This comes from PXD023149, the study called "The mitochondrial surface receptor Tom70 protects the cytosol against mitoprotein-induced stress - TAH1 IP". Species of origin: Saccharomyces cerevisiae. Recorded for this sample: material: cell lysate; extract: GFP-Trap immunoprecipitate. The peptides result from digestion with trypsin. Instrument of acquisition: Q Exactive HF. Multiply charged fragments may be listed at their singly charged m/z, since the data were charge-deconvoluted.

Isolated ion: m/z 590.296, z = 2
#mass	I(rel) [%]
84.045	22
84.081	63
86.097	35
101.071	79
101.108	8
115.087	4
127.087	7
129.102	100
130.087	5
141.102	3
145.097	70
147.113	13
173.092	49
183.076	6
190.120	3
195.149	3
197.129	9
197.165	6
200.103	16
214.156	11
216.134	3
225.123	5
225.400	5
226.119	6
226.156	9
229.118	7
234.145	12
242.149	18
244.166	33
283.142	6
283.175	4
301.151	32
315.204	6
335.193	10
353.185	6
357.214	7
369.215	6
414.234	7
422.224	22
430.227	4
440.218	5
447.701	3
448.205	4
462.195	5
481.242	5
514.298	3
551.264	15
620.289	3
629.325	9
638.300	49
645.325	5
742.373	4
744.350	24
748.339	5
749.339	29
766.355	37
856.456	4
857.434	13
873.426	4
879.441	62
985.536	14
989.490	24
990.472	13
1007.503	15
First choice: TAQLQSESTSK
How sure: 99%
Modifications: none | Molecular formula: C47H82N14O21 | Theoretical neutral mass: 1178.5779 Da | Matched intensity: 75% | Bonds covered: 9 of 10
Assigned peaks:
147.113	y1+
234.145	y2+
335.193	y3+
422.224	y4+
551.264	y5+
638.300	y6+
766.355	y7+
879.441	y8+
1007.503	y9+
173.092	b2+
301.151	b3+
414.234	b4+
629.325	b6+
129.102	y1-H2O+
130.087	y1-NH3+
216.134	y2-H2O+
620.289	y6-H2O+
989.490	y9-H2O+
990.472	y9-NH3+
283.142	b3-H2O+
145.097	a2+
200.103	int(AQ)
214.156	int(QL-CO)
242.149	int(QL)
84.045	immonium E-H2O
84.081	immonium K-NH3
86.097	immonium L/I
101.071	immonium Q
101.108	immonium K